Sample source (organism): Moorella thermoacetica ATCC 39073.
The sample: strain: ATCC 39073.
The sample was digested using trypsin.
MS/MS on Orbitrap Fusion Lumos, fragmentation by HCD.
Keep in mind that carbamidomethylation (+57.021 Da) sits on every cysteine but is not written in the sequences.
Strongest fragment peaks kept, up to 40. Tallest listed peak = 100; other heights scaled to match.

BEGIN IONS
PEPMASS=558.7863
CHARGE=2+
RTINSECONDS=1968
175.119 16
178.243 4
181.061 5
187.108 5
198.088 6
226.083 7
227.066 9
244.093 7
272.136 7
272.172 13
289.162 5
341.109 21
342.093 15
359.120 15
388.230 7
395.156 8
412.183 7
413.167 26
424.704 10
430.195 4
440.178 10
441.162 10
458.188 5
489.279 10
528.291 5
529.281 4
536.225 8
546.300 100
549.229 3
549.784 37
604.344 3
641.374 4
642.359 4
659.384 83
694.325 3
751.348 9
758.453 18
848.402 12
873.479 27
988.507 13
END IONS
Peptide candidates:
#1 QN(deam)DVLGTVNR, 98%
Modified residues: deamidation on N2
Molecular formula: C45H77N15O18
Theoretical neutral mass: 1115.5571 Da
Share of listed intensity explained: 77%
Cleavages seen: 9 of 9
Measured neutral mass: 1115.558 Da
Marked peaks:
  175.12 y1
  226.08 b2-18
  227.07 b2-17
  244.09 b2
  272.14 y2-17
  289.16 y2
  341.11 b3-18
  342.09 b3-17
  359.12 b3
  388.23 y3
  430.20 a4
  440.18 b4-18
  441.16 b4-17
  458.19 b4
  489.28 y4
  528.29 y5-18
  546.30 y5
  549.78 precursor-18^2
  641.37 y6-18
  642.36 y6-17
  659.38 y6
  758.45 y7
  873.48 y8
  988.51 y9